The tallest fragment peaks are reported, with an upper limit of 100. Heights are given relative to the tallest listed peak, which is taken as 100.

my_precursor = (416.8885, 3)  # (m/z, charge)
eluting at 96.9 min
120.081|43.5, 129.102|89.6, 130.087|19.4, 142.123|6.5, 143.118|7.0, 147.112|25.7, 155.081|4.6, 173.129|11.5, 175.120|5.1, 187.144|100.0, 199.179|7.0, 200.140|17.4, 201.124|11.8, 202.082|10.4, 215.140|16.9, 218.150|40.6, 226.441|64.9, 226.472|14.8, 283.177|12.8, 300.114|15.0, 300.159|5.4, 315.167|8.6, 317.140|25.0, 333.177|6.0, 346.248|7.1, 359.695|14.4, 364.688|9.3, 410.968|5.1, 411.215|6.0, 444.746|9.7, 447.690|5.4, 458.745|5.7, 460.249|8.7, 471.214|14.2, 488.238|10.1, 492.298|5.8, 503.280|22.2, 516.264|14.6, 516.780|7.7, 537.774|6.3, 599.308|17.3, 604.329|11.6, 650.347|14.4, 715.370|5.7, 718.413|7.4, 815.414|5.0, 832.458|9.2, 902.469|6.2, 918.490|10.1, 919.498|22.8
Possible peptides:
1) C(cam)RPGKFGLDAK	99%
Elemental formula: C54H89N17O15S; Calculated mass: 1247.6445 Da; Mass error: -0.6 ppm; Backbone bonds with an ion: 7 of 10; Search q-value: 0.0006; Taxon: Homo sapiens; Residues the ladder does not order: C1-R2, P3-G4, G7-L8
Explained peaks:
120.081  imm(F)
129.102  y1-H2O
130.087  y1-NH3
147.112  y1
200.140  y2-H2O
201.124  y2-NH3
218.150  y2
283.177  internal-PGK
300.114  b2-NH3
300.159  b5++
315.167  y3-H2O
317.140  b2
333.177  y3
364.688  b6-H2O++
411.215  precursor-NH3+++
458.745  b8++
471.214  b4
503.280  y5
516.264  b9++
599.308  b5
650.347  y6

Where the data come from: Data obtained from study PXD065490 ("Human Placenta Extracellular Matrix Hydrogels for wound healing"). The sample was taken from Homo sapiens. Sample details: material: decellularized placental extracellular matrix. The proteins were cleaved with trypsin. Instrument of acquisition: Orbitrap Exploris 480.